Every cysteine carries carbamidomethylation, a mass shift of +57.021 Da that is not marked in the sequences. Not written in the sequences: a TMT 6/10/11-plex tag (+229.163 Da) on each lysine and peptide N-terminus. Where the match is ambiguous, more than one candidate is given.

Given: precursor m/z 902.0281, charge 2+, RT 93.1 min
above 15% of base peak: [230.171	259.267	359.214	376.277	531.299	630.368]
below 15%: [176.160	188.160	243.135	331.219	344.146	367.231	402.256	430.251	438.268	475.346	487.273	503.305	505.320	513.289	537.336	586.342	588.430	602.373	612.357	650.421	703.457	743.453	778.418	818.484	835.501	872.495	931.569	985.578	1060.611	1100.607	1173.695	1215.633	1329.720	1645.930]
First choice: EATVLELN[Deamidated]DLVK
Estimated confidence: firm, 99%
Monoisotopic mass: 1802.0443 Da; Bonds covered: 11 of 11; Species: Bacillus subtilis; Stretches of unproven order: none
Peak labels: 230.17 [whole tag] | 531.30 [b3] | 376.28 [y1] | 630.37 [b4] | 359.21 [b1] | 872.50 [b6] | 430.25 [b2] | 588.43 [y3] | 743.45 [b5] | 1215.63 [b9] | 331.22 [a1] | 703.46 [y4] | 475.35 [y2] | 612.36 [b4-H2O] | 602.37 [a4] | 513.29 [b3-H2O] | 503.31 [a3] | 1100.61 [b8] | 402.26 [a2] | 1060.61 [y7] | 931.57 [y6] | 818.48 [y5] | 1173.70 [y8] | 985.58 [b7] | 344.15 [int. LN[Deamidated]D] | 243.14 [int. LE]

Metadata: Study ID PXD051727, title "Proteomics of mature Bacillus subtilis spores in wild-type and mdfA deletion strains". The sample derives from Bacillus subtilis PY79. Experimental condition: strain: PY79; material: mature spores; extract: high pH reversed-phase peptide fraction; fraction: 3. Digestion of the proteins employed trypsin. Measured on Orbitrap Fusion.